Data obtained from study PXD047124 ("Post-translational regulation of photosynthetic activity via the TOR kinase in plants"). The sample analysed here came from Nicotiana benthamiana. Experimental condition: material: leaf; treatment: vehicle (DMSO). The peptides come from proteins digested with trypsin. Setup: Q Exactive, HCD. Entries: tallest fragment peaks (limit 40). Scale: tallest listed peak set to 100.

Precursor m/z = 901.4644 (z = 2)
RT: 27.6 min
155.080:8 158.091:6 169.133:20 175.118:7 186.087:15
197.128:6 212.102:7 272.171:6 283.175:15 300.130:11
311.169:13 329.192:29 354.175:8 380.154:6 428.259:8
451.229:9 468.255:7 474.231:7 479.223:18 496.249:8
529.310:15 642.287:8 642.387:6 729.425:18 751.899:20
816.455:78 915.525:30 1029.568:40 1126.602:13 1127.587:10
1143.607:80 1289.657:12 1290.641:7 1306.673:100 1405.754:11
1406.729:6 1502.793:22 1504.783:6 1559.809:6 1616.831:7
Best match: NAGGPVYNNVSSLTVGPR
Posterior probability: 0.99
Other candidates: none
Modified residues: none
Molecular formula: C77H124N24O26
Calculated monoisotopic mass: 1800.9119 Da
Error: +1.3 ppm
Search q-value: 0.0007
Stretches of unproven order: N1-A2
Annotation: 155.080 -> int. GP; 158.091 -> a2; 169.133 -> int. PV-CO; 175.118 -> y1; 186.087 -> b2; 197.128 -> int. PV; 212.102 -> int. GGP; 272.171 -> y2; 300.130 -> b4; 311.169 -> int. GGPV; 329.192 -> y3; 380.154 -> b5-NH3; 428.259 -> y4; 468.255 -> a6; 474.231 -> int. PVYN; 479.223 -> b6-NH3; 496.249 -> b6; 529.310 -> y5; 642.287 -> b7-NH3; 642.387 -> y6; 729.425 -> y7; 751.899 -> y14++; 816.455 -> y8; 915.525 -> y9; 1029.568 -> y10; 1143.607 -> y11; 1289.657 -> y12-NH3; 1306.673 -> y12; 1405.754 -> y13; 1502.793 -> y14; 1559.809 -> y15; 1616.831 -> y16